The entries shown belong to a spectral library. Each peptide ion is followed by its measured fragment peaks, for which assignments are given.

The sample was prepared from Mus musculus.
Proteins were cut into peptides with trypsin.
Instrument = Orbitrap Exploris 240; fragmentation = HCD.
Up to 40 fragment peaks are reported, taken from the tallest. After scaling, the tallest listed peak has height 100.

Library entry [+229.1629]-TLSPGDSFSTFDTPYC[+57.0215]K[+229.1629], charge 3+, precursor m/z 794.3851
120.079 100 imm(F)
136.074 5 imm(Y)
171.074 5 int(ST-18)
189.084 5 int(ST)
207.109 5 int(SF-28)
217.079 8 int(DT)
221.125 8
230.166 23 intact tag
233.125 14 int(PY-28)
235.104 5 int(SF)
261.119 5 int(PY)
263.098 5 int(FD)
270.104 13 int(PGD)
331.212 11 b1
339.125 7
357.135 6 int(SPGD)
364.144 6 int(TFD)
376.270 24 y1
398.709 12 y4^2
444.230 5
444.295 22 b2
503.331 6 a3
513.316 8 b3-18
531.326 73 b3
536.298 53 y2
685.397 11 b5
699.358 36 y3
773.097 5
796.408 82 y4
800.421 55 b6
869.442 24 b7-18
887.452 46 b7
897.455 16 y5
994.469 5 y6-18
1006.523 8 a8
1012.480 15 y6
1034.518 12 b8
1103.538 9 b9-18
1121.547 7 b9
1204.584 7 b10-18
Posterior probability: 99%

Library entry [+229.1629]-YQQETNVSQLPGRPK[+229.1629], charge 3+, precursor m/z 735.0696
136.074 11 imm(Y)
216.095 17 int(TN)
230.166 94 intact tag
240.095 11
365.233 20 a1
376.270 13 y1
392.250 20 y5^2
393.228 36 b1
473.322 79 y2
521.285 40 b2
546.772 11
556.335 12 y8^2
649.341 38 b3
669.415 14 y4-17
703.895 37
713.411 12 y11^2
729.397 14 parent-17^3
750.386 11 a4
766.465 82 y5-17
778.381 44 b4
783.491 100 y5
879.427 30 b5
896.574 23 y6
897.476 12 y14-17^2
923.471 11
988.019 11
993.468 59 b6
1015.025 15
1023.037 18
1023.537 50
1024.631 16 y7
1092.535 19 b7
1111.660 56 y8
1161.556 12 b8-18
1179.565 16 b8
1210.727 13 y9
1307.622 12 b9
1324.767 13 y10
1325.773 14 y10 13C
1425.815 16 y11
Posterior probability: 99%